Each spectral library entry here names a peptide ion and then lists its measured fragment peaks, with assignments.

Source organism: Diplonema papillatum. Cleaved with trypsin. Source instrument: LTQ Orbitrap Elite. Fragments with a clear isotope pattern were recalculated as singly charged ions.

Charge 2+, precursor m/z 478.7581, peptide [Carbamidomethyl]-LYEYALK
[120.082, 3], [129.103, 6] "y(1)-H2O", [130.087, 3] "y(1)-NH3", [131.119, 2], [136.077, 3] "imm. Y",
[141.103, 3], [143.119, 90] "a(1)", [147.114, 10] "y(1)", [169.135, 1], [197.130, 2],
[201.124, 3], [205.099, 2], [225.124, 1], [229.120, 2], [233.167, 3],
[242.153, 4], [260.198, 7] "y(2)", [261.161, 14], [272.177, 5], [289.156, 5],
[293.115, 2] "int. YE", [300.173, 11], [306.183, 29] "a(2)", [329.188, 2], [331.236, 6] "y(3)",
[334.179, 4] "b(2)", [346.144, 2] "int. EYA-H2O", [364.153, 5] "int. EYA", [413.246, 2], [418.200, 3],
[422.250, 2], [428.217, 4], [428.713, 1], [456.182, 2] "int. YEY", [463.223, 6] "b(3)",
[470.267, 2], [494.301, 15] "y(4)", [527.212, 3], [552.289, 2], [556.312, 1],
[558.303, 20], [603.767, 2], [605.332, 5] "y(5)-H2O", [609.303, 3], [610.327, 1],
[623.344, 64] "y(5)", [626.286, 4] "b(4)", [644.405, 1], [651.356, 1], [652.311, 1],
[653.850, 2], [657.370, 6], [660.396, 3], [697.322, 5] "b(5)", [715.440, 15],
[716.320, 2], [739.666, 1], [759.465, 4], [786.409, 100] "y(6)", [798.407, 16],
[826.472, 3], [843.504, 4], [856.520, 20], [911.492, 20]
Certainty: fairly confident, 85%